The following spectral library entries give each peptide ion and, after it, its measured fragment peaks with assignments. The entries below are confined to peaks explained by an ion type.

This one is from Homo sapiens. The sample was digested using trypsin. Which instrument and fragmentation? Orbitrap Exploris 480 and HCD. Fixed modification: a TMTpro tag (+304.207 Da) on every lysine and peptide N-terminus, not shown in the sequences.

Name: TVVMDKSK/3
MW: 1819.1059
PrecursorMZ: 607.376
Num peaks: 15
305.214 100 whole tag
378.267 18 a1
406.262 91 b1
451.320 72 y1
477.336 18 a2
485.830 24 y3(2+)
487.320 16 b2-H2O
505.330 77 b2
538.352 66 y2
576.404 19 a3
604.398 72 b3
735.439 28 b4
850.466 79 b5
970.652 12 y3
1216.720 18 y5
Confidence: 0.99

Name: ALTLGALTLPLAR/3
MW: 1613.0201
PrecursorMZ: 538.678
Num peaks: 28
158.092 10 y1-NH3
175.119 39 y1
183.149 26 internal-LP-CO
187.144 15 internal-LT-CO
197.129 17 internal-LT-H2O
211.144 18 internal-LP
215.139 15 internal-LT
228.650 17 y4(2+)
229.129 10 y2-NH3
246.156 7 y2
282.181 12 internal-PLA
305.215 21 whole tag
348.256 12 a1
359.241 8 y3
376.252 60 b1
439.266 28 y4-NH3
456.293 100 y4
489.336 59 b2
569.378 29 y5
572.372 51 b3-H2O
590.383 91 b3
670.424 67 y6
703.468 18 b4
760.489 77 b5
783.510 13 y7
831.525 33 b6
854.546 8 y8
911.567 28 y9
Confidence: 0.99

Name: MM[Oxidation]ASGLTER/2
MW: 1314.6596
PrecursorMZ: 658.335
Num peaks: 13
112.087 17 immonium R-NH3
157.109 10 y1-H2O
158.092 24 y1-NH3
175.119 100 y1
304.162 9 y2
305.215 36 whole tag
388.182 6 y3-NH3
408.262 7 a1
436.255 20 b1
575.313 6 y5
733.381 8 y7
734.387 11 b5-CH4SO
816.424 7 y8-CH4SO
Confidence: 0.95

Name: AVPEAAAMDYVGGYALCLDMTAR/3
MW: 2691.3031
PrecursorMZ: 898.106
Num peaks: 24
136.076 63 immonium Y
175.119 49 y1
199.108 7 internal-PE-CO
203.085 11 internal-AM
227.103 17 internal-PE
298.140 9 internal-PEA
305.215 21 whole tag
318.112 8 internal-AMD
349.151 13 internal-GGYA
376.252 38 b1
389.150 15 internal-AAMD
475.320 100 b2
478.244 32 y4
701.415 54 b4
706.355 8 y6
772.455 25 b5
809.366 15 y7
825.482 10 b6-H2O
843.490 21 b6
914.531 14 b7
922.449 14 y8
993.489 18 y9
1213.568 15 y11
1270.594 43 y12
Confidence: 0.99